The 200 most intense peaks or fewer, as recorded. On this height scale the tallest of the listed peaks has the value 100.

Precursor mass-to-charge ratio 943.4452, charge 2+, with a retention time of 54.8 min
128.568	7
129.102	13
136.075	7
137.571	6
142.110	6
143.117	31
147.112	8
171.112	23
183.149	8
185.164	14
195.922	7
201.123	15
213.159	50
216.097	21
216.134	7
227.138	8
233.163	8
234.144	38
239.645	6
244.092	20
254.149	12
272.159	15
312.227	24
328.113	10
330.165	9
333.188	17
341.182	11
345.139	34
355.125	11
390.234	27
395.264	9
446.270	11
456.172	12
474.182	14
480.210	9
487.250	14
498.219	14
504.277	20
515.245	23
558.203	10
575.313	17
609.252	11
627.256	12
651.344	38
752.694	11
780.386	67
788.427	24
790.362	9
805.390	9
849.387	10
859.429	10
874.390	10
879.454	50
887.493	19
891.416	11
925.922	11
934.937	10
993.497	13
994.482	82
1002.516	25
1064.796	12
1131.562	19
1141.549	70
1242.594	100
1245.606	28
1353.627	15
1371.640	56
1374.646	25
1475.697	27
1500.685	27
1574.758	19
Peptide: GITNEETFDVEFNGVSK [0.99]
Calculated mass: 1884.8741 Da; Precursor mass error: +0.9 ppm; Matched intensity: 61%; Protein match: UPF0312 protein SAV2687 (SAV2687, Q99QV4); Location: 102-118; Measured neutral mass: 1884.876 Da; Order not fixed by the main ion series: G1-I2, G14-V15
Ions assigned:
147.112 → y1
234.144 → y2
390.234 → y4
504.277 → y5
651.344 → y6
780.386 → y7
879.454 → y8
994.482 → y9
1141.549 → y10
1242.594 → y11
1371.640 → y12
1500.685 → y13
171.112 → b2
272.159 → b3
515.245 → b5
129.102 → y1-H2O
216.134 → y2-H2O
487.250 → y5-NH3
1353.627 → y12-H2O
849.387 → y15-H2O 2+
254.149 → b3-H2O
498.219 → b5-NH3
627.256 → b6-NH3
874.390 → b8-H2O
143.117 → a2
934.937 → prec-NH3 2+
216.097 → internal TN
244.092 → internal NE
345.139 → internal TNE
474.182 → internal TNEE

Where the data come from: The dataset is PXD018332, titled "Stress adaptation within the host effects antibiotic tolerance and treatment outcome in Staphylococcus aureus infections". Biological source: Staphylococcus aureus. Conditions of this sample: extract: insoluble protein fraction, trypsin digest. Protease used: trypsin. The instrument in this experiment was Q Exactive.